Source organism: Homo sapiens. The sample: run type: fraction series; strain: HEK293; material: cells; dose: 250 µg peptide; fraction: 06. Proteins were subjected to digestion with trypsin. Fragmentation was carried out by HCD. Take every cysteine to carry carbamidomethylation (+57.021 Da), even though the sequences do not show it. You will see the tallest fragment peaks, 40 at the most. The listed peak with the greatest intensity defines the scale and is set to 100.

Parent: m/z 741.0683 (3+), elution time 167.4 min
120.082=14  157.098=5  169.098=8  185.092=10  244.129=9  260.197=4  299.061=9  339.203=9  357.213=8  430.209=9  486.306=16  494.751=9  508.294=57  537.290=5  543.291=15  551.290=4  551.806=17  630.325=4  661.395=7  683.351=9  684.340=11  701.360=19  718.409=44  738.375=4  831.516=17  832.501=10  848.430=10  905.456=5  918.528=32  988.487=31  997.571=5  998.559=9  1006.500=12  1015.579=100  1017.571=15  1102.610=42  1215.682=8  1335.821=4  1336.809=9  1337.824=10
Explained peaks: 120.082 immonium F, 157.098 internal SP-CO, 169.098 b(2), 185.092 internal SP, 260.197 y(2), 430.209 b(4), 508.294 y(10)++, 543.291 b(5), 551.806 y(11)++, 630.325 b(6), 661.395 y(6), 683.351 b(7)-H2O, 684.340 b(7)-NH3, 701.360 b(7), 718.409 y(7), 848.430 b(8), 905.456 b(9), 918.528 y(9), 988.487 b(10)-H2O, 997.571 y(10)-H2O, 998.559 y(10)-NH3, 1006.500 b(10), 1015.579 y(10), 1102.610 y(11), 1215.682 y(12)
Peptide call: PAFNLSAFGTLSPSLGNSSILK
Certainty: very strong
PTMs: none
Molecular formula: C101H161N25O31
Calculated mass: 2220.1790 Da
Precursor mass error: +1.8 ppm
Intensity explained: 78%
Protein match: Nuclear pore complex protein Nup153 (NUP153, P49790)
Protein's organism: Homo sapiens
Residues whose order the peaks leave open: P1-A2, F3-N4, S14-L15, N17-I20, L21-K22